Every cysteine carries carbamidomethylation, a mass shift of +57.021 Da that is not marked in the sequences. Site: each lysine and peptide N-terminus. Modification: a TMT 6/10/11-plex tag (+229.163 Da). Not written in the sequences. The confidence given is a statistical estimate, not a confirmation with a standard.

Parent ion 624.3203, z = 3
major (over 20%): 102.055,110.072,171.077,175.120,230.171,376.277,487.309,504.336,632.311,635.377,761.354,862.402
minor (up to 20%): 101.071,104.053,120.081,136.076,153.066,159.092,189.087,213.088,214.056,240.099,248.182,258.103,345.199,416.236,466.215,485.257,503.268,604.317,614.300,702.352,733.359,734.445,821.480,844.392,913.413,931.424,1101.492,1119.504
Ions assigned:
mz,ion
376.277,y(1) +K
504.336,y(2) +Q
635.377,y(3) +M
734.445,y(4) +V
821.480,y(5) +S
345.199,b(1) +D
416.236,b(2) +A
503.268,b(3) +S
632.311,b(4) +E
761.354,b(5) +E
862.402,b(6) +T
487.309,y(2)-NH3
485.257,b(3)-H2O
614.300,b(4)-H2O
844.392,b(6)-H2O
931.424,b(7)-H2O
1119.504,b(9)-H2O
604.317,a(4)
733.359,a(5)
171.077,internal TS-H2O
189.087,internal TS
101.071,Q immonium
102.055,E immonium
104.053,M immonium
230.171,cleaved tag
Potential peptides:
  DASEETSTSVMQK - confident
Modified residues: only the fixed ones; Chemical formula: C71[13C]8H133N17[15N]2O30S; Matched intensity: 79%; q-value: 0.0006; Residues whose order the peaks leave open: S7-T8

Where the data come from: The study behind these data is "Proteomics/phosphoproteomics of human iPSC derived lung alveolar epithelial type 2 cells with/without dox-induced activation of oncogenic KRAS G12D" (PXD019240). Taxon: Homo sapiens. Conditions of this sample: strain: iPSC line with NKX2-1 GFP and SFTPC tdTomato reporters; material: iPSC-derived alveolar epithelial type 2 cells; genotype: doxycycline-inducible KRAS G12D in AAVS1; extract: whole proteome; tmt mix: doxycycline vs vehicle. The peptides come from proteins digested with trypsin. The data come from Q Exactive HF-X. The software merged each recognised isotope cluster into one peak at charge 1.